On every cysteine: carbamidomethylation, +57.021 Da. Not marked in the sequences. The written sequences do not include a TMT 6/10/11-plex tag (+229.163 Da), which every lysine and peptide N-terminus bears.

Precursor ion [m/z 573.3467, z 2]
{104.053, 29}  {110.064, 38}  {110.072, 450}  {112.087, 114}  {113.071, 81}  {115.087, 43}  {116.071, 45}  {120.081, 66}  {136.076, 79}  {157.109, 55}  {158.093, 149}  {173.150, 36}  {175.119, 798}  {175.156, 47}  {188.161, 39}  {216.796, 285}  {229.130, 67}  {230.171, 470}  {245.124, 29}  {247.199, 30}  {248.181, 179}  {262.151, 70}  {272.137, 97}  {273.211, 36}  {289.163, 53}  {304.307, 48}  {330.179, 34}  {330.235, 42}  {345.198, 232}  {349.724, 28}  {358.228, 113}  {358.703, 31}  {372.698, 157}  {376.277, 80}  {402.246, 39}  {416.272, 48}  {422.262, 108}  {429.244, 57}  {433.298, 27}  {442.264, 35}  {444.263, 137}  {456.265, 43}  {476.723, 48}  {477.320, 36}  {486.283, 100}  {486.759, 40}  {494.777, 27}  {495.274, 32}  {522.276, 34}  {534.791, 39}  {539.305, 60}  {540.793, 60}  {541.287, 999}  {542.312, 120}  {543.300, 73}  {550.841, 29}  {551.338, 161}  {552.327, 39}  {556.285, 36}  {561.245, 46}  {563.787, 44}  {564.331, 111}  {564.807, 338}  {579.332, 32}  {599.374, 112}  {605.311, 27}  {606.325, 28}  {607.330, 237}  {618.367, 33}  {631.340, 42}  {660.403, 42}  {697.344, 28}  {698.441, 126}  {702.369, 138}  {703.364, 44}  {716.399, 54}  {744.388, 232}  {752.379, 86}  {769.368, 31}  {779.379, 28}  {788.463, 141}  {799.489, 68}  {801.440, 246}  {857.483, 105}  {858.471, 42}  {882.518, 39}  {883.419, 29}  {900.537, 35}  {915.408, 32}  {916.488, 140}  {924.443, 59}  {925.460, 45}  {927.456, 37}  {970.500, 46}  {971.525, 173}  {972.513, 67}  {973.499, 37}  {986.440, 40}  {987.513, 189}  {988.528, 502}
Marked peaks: 112.09 = R-NH3 immonium, 157.11 = y1-H2O, 158.09 = y1-NH3, 175.12 = y1, 229.13 = y2-NH3, 230.17 = tag ion, 330.18 = y3-NH3, 330.24 = a1, 358.23 = b1, 486.28 = b2, 599.37 = b3, 660.40 = y6, 698.44 = b4, 788.46 = y7, 799.49 = b5, 882.52 = b6-H2O, 900.54 = b6
Ranked matches:
1. QQLVTTAR [confident, 99%]
Modifications: only the fixed ones; Molecular formula: C46[13C]4H89N14[15N]O15; Calculated mass: 1144.6767 Da; Share of listed intensity explained: 24%; Cleavages seen: 7 of 7; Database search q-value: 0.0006; Observed mass: 1144.679 Da; Order not shown by the fragments: none

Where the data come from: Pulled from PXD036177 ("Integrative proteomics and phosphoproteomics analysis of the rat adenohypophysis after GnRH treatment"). The sample was taken from Rattus norvegicus. Enzyme used for proteolysis: trypsin. Instrument and fragmentation method: Q Exactive HF, HCD.